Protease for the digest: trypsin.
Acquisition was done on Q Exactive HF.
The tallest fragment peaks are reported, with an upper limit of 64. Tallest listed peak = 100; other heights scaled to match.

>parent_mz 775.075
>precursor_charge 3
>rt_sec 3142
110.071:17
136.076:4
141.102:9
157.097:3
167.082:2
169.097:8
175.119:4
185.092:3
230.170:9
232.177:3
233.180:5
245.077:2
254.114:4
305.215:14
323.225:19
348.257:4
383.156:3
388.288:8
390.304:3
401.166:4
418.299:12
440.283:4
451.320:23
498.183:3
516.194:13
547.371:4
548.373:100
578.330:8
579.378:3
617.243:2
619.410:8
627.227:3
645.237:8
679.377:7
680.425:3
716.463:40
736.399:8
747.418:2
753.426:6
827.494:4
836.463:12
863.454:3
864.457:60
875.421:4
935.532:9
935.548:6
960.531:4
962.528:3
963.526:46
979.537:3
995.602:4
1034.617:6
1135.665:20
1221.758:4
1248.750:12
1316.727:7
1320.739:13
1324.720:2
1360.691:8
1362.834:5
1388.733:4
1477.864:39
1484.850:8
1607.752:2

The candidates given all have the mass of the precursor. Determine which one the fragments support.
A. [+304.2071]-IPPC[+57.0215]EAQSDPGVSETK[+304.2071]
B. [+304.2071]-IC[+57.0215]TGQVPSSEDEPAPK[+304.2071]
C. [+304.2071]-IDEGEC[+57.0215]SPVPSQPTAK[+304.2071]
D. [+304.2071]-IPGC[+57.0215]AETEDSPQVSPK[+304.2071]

B, i.e. [+304.2071]-IC[+57.0215]TGQVPSSEDEPAPK[+304.2071]. b and y ions matched: 2 for A, 13 for B, 3 for C and 3 for D.

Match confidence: very high, 99%
Marked peaks: 548.373 [y2]; 864.457 [b5]; 963.526 [b6]; 716.463 [y4]; 451.320 [y1]; 305.215 [intact tag]; 516.194 [internal PSSED]; 418.299 [b1]; 836.463 [a5]; 935.532 [a6]; 141.102 [internal PA-CO]; 736.399 [b4]; 619.410 [y3]; 169.097 [internal PA]; 645.237 [internal PSSEDE]; 1360.691 [y10]; 578.330 [b2]; 679.377 [b3]; 960.531 [y6]; 401.166 [internal PSSE]; 827.494 [y5-H2O]; 185.092 [internal PS]; 390.304 [a1]; 157.097 [internal PS-CO]; 1607.752 [b12]; 167.082 [internal PS-H2O]; 245.077 [internal ED]